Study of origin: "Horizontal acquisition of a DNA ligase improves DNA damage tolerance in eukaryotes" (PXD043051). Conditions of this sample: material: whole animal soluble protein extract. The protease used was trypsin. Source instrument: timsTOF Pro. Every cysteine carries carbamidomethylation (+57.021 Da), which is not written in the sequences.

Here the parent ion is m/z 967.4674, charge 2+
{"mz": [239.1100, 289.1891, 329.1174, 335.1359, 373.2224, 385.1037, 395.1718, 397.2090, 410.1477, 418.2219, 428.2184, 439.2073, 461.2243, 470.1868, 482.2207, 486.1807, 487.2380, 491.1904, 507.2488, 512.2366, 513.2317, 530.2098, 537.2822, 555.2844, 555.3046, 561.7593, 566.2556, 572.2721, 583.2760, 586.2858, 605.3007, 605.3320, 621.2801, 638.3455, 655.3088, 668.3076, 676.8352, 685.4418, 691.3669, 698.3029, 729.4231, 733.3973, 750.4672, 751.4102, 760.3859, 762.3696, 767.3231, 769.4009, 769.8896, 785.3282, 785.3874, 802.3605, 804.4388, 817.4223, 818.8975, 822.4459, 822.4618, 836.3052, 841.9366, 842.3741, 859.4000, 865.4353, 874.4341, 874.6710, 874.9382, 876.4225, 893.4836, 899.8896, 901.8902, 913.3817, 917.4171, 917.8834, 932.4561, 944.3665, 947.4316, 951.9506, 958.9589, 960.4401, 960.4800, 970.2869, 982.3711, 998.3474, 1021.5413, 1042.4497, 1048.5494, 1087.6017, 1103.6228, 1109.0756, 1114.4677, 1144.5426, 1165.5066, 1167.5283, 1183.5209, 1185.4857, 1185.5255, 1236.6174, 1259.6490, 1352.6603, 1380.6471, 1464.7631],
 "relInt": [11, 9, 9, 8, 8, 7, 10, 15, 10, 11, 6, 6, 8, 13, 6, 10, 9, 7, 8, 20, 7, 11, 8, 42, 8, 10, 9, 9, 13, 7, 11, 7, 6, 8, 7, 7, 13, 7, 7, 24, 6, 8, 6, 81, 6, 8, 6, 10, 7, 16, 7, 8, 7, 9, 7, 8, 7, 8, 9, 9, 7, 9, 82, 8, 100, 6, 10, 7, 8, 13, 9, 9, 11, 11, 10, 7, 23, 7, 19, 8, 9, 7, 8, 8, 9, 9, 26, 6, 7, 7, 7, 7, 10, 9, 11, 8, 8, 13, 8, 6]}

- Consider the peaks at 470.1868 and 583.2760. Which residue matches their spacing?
  The match is leucine or isoleucine (L/I): gap 113.0892, residue mass 113.0841.

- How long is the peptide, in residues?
  Peptide length = 19 residues.

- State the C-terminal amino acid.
  Lysine, i.e. K.

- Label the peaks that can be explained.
  289.1891 y3, 418.2219 y4, 555.2844 y5, 751.4102 y7, 822.4459 y8, 893.4836 y9, 1021.5413 y10, 1236.6174 y12, 1464.7631 y14, 874.4341 y17^2+, 470.1868 b5, 583.2760 b6, 698.3029 b7, 913.3817 b9, 1183.5209 b12, 537.2822 y5-18, 733.3973 y7-18, 804.4388 y8-18, 865.4353 y17-18^2+, 1165.5066 b12-18, 958.9589 prec-17^2+, 397.2090 int. PDAL, 512.2366 int. PDALD, 605.3007 int. PVHEAA, 874.9382 y17^2+ 13C

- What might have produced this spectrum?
  ADPDALDNTQAAPVHEAAK (near certain, 99%)

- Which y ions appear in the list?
  y3, y4, y5, y7, y8, y9, y10, y12, y14 and y17.

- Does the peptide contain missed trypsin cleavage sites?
  None were missed.

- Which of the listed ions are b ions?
  b5, b6, b7, b9 and b12.